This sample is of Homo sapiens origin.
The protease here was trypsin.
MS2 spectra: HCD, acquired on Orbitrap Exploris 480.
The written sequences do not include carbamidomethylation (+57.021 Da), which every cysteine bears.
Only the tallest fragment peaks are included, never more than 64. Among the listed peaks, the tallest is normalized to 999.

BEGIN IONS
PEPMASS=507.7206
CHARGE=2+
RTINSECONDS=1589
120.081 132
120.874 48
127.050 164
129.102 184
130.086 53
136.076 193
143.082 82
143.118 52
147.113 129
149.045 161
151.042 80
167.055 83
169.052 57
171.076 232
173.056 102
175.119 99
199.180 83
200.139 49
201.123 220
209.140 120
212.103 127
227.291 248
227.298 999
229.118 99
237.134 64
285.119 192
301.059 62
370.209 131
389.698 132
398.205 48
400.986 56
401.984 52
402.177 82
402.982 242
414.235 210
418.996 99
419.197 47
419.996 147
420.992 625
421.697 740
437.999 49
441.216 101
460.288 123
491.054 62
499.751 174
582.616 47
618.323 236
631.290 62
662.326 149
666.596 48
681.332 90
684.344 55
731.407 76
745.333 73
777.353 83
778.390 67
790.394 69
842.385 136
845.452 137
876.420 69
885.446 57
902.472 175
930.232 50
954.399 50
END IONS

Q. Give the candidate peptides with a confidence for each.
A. GDPNW[Trp->Kynurenin]FM[Oxidation]K
Assignment confidence: strong

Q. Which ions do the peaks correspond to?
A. 147.113 (y(1)); 441.216 (y(3)); 631.290 (y(4)); 745.333 (y(5)); 842.385 (y(6)); 421.697 (y(6)++); 173.056 (b(2)); 129.102 (y(1)-H2O); 130.086 (y(1)-NH3); 681.332 (y(5)-CH4SO); 778.390 (y(6)-CH4SO); 389.698 (y(6)-CH4SO++); 120.081 (imm(F))

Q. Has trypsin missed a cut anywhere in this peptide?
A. Zero.

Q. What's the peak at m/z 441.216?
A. It is y(3) at m/z 441.216: the last 3 residues (FMK), charge 1+.

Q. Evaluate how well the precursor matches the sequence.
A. The theoretical value, m/z 507.7211, yields a relative error of -1.0 ppm.